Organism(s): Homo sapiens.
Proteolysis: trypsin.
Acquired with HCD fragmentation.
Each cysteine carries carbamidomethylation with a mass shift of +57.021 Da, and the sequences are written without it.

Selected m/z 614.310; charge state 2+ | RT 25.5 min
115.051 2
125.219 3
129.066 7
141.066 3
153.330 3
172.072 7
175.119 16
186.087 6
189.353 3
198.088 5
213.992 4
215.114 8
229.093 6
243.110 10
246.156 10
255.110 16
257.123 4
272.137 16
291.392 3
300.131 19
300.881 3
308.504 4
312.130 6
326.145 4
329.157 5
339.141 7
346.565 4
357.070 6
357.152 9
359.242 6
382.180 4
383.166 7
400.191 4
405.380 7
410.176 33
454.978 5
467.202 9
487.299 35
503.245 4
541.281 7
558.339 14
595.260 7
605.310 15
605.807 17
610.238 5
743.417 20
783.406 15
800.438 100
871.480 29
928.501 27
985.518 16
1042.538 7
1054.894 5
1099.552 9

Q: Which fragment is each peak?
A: 115.05 is int(GG) | 129.07 is b2 | 172.07 is int(GGG) | 175.12 is y1 | 186.09 is b3 | 215.11 is a4 | 229.09 is int(GGGG) | 243.11 is b4 | 246.16 is y2 | 257.12 is int(AGQ) | 272.14 is a5 | 300.13 is b5 | 329.16 is a6 | 339.14 is b6-H2O | 357.15 is b6 | 359.24 is y3 | 410.18 is b7-H2O | 467.20 is b8-H2O | 487.30 is y5 | 558.34 is y6 | 595.26 is b9-H2O | 605.31 is prec-H2O 2+ | 605.81 is prec-H2O 2+ isotope | 743.42 is y8 | 783.41 is y9-NH3 | 800.44 is y9 | 871.48 is y10 | 928.50 is y11 | 985.52 is y12 | 1042.54 is y13 | 1099.55 is y14

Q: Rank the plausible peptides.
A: GAGGGGAGQGAGALAR
Conf.: firm, 99%

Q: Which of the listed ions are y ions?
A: y1, y2, y3, y5, y6, y8, y9, y10, y11, y12, y13 and y14.

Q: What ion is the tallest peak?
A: The identity of the m/z 800.438 peak is y9: the last 9 residues (GQGAGALAR), charge 1+.

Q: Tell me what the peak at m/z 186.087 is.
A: The ion b3 accounts for m/z 186.087: the first 3 residues (GAG), charge 1+.